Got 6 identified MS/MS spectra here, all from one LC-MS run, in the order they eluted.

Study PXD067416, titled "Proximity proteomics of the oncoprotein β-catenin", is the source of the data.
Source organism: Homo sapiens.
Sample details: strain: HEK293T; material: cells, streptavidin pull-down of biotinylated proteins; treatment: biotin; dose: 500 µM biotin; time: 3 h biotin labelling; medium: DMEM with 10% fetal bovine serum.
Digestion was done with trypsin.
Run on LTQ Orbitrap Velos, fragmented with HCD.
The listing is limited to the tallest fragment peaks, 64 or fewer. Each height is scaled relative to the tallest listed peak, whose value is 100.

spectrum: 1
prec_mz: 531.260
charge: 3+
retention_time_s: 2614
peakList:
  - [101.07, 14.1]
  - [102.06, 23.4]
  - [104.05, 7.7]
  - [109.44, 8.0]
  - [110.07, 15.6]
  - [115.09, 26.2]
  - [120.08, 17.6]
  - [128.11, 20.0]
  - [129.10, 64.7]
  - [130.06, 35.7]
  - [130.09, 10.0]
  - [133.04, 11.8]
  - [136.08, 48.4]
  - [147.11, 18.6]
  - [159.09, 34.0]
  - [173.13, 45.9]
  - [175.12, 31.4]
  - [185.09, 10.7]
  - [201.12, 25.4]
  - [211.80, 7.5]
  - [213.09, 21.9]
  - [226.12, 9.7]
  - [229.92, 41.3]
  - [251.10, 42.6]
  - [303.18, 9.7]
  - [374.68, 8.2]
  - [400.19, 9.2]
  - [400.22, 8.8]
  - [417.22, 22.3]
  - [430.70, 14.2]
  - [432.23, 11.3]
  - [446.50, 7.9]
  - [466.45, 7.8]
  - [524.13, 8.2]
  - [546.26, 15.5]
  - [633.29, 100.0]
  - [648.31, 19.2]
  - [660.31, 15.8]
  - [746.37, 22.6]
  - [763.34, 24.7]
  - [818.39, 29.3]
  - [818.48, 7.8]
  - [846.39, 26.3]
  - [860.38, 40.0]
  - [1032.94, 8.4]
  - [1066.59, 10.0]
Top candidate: AAMRETWLSENQR
Estimated confidence: 99%
Lower-ranked matches: none close
PTMs: none
Labelled peaks:
m/z 175.12: y1
m/z 303.18: y2
m/z 417.22: y3
m/z 546.26: y4
m/z 633.29: y5
m/z 746.37: y6
m/z 660.31: b6
m/z 846.39: b7
m/z 400.19: y3-NH3
m/z 115.09: a2
m/z 818.39: a7
m/z 101.07: imm Q
m/z 102.06: imm E
m/z 104.05: imm M
m/z 159.09: imm W
Probable co-eluting peptide: VTPDTDWAR [z=2] - b2 201.12, y3 432.23, y5 648.31, y6 763.34, y7 860.38

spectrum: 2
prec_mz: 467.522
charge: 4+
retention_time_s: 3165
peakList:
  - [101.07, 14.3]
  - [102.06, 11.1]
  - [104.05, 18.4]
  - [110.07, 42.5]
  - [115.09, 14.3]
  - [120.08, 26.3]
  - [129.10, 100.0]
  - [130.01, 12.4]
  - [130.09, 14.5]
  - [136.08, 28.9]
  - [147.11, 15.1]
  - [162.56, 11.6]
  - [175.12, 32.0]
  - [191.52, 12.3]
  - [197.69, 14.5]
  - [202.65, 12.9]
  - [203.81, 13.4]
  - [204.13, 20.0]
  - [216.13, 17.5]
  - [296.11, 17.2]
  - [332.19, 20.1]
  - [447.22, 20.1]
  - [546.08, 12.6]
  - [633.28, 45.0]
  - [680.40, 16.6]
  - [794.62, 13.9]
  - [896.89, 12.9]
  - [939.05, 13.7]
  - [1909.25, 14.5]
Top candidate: SKLPAGKNVLLLGEDGAGK
Estimated confidence: 90%
Lower-ranked matches: none close
PTMs: none
Labelled peaks:
m/z 147.11: y1
m/z 204.13: y2
m/z 332.19: y4
m/z 447.22: y5
m/z 633.28: y7
m/z 216.13: b2
m/z 129.10: y1-H2O
m/z 130.09: y1-NH3
m/z 102.06: imm E

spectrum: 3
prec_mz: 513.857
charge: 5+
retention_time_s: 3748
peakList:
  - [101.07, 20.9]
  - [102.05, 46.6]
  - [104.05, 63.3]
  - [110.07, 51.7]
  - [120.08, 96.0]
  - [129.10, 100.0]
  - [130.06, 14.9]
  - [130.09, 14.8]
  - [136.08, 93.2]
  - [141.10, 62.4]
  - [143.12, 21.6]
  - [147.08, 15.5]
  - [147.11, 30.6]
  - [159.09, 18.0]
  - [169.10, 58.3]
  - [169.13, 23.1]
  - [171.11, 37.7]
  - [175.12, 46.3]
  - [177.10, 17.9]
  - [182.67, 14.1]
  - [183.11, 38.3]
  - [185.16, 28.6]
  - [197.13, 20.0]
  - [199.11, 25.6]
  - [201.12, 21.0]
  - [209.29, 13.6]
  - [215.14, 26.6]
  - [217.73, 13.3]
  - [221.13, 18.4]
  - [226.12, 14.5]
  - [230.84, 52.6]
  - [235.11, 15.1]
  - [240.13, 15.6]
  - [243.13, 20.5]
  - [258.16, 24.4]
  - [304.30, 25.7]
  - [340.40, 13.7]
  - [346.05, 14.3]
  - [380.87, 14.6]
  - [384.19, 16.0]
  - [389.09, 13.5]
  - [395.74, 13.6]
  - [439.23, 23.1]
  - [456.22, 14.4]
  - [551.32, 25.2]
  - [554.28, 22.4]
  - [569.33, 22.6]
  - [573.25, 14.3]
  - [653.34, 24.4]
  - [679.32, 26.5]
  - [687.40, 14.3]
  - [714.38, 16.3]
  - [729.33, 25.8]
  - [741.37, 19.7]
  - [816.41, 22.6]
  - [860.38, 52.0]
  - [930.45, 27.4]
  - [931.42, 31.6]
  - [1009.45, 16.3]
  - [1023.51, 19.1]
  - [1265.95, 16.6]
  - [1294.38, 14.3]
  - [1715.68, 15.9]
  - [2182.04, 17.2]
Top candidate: KKDSETSFVPTNMAVNYVQHNR
Estimated confidence: 90%
Lower-ranked matches: none close
PTMs: none
Labelled peaks:
m/z 175.12: y1
m/z 554.28: y4
m/z 653.34: y5
m/z 816.41: y6
m/z 930.45: y7
m/z 129.10: b2^2
m/z 221.13: b4-H2O^2
m/z 101.07: imm Q
m/z 102.05: imm E
m/z 104.05: imm M
m/z 110.07: imm H
m/z 120.08: imm F
m/z 136.08: imm Y

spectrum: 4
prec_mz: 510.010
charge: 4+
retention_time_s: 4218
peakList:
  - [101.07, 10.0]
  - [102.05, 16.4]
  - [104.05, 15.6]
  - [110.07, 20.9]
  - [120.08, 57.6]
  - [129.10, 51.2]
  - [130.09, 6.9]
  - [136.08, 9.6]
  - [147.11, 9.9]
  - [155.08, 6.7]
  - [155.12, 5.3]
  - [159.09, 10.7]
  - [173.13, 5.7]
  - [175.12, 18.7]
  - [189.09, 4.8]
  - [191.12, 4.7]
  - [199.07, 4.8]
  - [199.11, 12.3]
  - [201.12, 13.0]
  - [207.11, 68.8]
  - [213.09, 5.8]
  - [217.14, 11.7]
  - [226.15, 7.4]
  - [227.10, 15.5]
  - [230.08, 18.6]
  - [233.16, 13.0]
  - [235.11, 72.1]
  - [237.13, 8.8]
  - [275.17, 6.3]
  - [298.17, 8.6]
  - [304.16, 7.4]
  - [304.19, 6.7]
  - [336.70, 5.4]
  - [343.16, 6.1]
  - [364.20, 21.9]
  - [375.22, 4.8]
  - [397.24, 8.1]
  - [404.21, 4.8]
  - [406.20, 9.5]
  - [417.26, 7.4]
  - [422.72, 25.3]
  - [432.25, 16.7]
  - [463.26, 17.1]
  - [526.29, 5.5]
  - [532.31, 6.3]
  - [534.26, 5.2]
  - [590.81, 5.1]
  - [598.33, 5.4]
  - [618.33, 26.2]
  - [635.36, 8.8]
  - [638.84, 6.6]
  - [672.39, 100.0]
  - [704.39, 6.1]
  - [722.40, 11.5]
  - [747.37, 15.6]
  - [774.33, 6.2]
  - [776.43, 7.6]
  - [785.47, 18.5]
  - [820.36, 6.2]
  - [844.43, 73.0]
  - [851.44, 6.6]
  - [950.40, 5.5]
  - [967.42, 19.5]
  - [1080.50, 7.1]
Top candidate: LFRFASENDLPEWKER
Estimated confidence: 99%
Lower-ranked matches: none close
PTMs: none
Labelled peaks:
m/z 175.12: y1
m/z 304.16: y2
m/z 432.25: y3
m/z 618.33: y4
m/z 747.37: y5
m/z 844.43: y6
m/z 422.72: y6^2
m/z 417.26: b3
m/z 635.36: b5
m/z 722.40: b6
m/z 851.44: b7
m/z 1080.50: b9
m/z 704.39: b6-H2O
m/z 233.16: a2
m/z 343.16: int. NDL
m/z 102.05: imm E
m/z 120.08: imm F
m/z 159.09: imm W

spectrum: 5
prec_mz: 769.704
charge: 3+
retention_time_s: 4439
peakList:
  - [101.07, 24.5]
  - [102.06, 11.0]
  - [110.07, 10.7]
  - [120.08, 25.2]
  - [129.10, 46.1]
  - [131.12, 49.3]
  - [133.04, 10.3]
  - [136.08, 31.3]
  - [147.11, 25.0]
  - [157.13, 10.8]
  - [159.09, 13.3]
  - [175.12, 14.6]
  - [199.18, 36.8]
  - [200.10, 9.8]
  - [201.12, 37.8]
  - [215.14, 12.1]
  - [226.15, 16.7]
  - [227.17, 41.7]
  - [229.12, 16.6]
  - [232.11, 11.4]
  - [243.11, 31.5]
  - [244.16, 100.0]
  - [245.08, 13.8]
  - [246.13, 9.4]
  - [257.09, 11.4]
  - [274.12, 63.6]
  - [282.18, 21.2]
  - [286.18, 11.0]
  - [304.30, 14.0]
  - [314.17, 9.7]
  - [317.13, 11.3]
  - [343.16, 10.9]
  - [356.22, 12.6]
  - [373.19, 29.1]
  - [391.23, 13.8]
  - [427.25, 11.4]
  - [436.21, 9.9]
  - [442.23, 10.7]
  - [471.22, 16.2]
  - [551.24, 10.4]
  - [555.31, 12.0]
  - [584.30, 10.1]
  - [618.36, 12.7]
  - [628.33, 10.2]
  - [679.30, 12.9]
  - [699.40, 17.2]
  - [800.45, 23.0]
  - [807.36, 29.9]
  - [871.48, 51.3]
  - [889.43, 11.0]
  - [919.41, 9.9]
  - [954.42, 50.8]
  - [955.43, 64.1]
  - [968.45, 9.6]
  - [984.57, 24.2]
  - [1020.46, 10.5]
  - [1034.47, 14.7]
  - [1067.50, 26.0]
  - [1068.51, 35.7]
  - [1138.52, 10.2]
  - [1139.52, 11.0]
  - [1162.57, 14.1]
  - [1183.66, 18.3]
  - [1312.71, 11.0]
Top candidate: LC[Carbamidomethyl]VIAEC[Carbamidomethyl]GELKEGDDGGIFPK
Estimated confidence: 90%
Lower-ranked matches: none close
PTMs: carbamidomethylation on C2 and carbamidomethylation on C7
Labelled peaks:
m/z 147.11: y1
m/z 244.16: y2
m/z 391.23: y3
m/z 618.36: y6
m/z 1034.47: y10
m/z 1162.57: y11
m/z 274.12: b2
m/z 373.19: b3
m/z 129.10: y1-H2O
m/z 226.15: y2-H2O
m/z 246.13: a2
m/z 314.17: int. IAE
m/z 343.16: int. DGGI
m/z 102.06: imm E
m/z 120.08: imm F
m/z 133.04: imm C(cam)

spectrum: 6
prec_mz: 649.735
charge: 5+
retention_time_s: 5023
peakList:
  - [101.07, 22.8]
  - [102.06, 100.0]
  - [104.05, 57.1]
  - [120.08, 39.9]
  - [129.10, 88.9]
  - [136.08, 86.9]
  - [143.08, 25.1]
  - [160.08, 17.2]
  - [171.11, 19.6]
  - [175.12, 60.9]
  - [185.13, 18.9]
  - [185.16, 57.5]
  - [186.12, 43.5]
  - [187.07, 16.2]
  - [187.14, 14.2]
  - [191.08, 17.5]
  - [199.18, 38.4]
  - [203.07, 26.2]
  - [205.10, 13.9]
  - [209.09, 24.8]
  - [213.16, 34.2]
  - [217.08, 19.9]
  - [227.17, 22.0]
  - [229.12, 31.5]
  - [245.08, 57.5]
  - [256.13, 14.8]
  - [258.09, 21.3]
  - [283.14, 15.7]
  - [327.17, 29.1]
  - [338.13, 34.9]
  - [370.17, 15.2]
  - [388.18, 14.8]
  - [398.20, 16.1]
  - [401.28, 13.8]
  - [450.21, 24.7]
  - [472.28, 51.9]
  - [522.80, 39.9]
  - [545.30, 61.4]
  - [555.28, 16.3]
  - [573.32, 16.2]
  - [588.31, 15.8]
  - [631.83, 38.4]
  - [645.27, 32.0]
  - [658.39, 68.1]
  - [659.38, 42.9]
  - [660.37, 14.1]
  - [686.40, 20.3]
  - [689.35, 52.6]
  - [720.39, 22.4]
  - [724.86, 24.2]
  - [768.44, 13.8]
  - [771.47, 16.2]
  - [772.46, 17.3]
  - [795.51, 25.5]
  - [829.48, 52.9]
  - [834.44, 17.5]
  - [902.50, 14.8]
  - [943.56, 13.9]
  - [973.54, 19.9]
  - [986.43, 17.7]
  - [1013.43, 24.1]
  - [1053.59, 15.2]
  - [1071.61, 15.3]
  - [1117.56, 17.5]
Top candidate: SDGKPC[Carbamidomethyl]PPFKIVILDEADSMTSAAQAALRR
Estimated confidence: 90%
Lower-ranked matches: none close
PTMs: carbamidomethylation on C6
Labelled peaks:
m/z 175.12: y1
m/z 472.28: y9^2
m/z 522.80: y10^2
m/z 588.31: y11^2
m/z 631.83: y12^2
m/z 689.35: y13^2
m/z 724.86: y14^2
m/z 203.07: b2
m/z 388.18: b4
m/z 645.27: b6
m/z 986.43: b9
m/z 720.39: b13^2
m/z 834.44: b15^2
m/z 768.44: y7-NH3
m/z 370.17: b4-H2O
m/z 398.20: int. DGKP
m/z 101.07: imm Q
m/z 102.06: imm E
m/z 104.05: imm M
m/z 120.08: imm F